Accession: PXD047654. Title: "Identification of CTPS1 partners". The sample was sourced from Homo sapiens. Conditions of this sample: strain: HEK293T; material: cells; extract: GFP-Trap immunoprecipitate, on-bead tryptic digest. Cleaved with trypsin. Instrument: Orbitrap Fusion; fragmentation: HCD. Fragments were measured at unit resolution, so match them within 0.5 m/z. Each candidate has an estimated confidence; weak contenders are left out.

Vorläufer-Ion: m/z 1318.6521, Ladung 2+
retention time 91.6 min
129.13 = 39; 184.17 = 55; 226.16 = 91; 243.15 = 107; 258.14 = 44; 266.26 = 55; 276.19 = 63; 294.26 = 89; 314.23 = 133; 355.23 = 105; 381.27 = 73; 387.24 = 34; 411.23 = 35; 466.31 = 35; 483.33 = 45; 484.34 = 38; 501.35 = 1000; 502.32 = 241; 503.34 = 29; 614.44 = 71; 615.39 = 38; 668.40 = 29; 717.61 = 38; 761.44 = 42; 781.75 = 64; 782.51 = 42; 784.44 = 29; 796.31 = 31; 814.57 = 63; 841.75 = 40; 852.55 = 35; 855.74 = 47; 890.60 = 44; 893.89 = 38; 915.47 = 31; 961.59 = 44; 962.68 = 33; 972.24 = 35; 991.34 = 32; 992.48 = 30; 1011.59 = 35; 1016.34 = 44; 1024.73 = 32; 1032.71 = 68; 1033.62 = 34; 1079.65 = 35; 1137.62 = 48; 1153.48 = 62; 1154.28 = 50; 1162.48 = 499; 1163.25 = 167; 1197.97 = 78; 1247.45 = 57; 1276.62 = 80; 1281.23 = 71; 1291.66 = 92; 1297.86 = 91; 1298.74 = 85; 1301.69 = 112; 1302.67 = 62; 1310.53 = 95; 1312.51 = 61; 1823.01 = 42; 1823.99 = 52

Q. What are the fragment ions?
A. y4 501.35, y21++ 1162.48, y4 13C 502.32, b3 314.23, b2 243.15, precursor-NH3++ 1310.53, b2-NH3 226.16, y5 614.44, y9 1032.71, y2 276.19, y4-H2O 483.33, y2-H2O 258.14, y7 890.60, y8 961.59, y6 761.44, y1-H2O 129.13, y5 13C 615.39, b4 411.23, b9 852.55, y17++ 972.24, y3-NH3 387.24, y9 13C 1033.62, y8 13C 962.68

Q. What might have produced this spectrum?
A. [+42.0106]-AEAPPVSGTFKFNTDAAEFIPQEK - 99%

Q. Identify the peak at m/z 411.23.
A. What appears at m/z 411.23 is b4, namely the first 4 residues (AEAP), charge 1+.

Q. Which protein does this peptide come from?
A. Transcriptional repressor NF-X1 (NFX1, Q12986), residues 2 to 25.

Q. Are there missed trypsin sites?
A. Yes; the enzyme missed 1, after K11.

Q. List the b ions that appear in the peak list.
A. b2, b3, b4 and b9.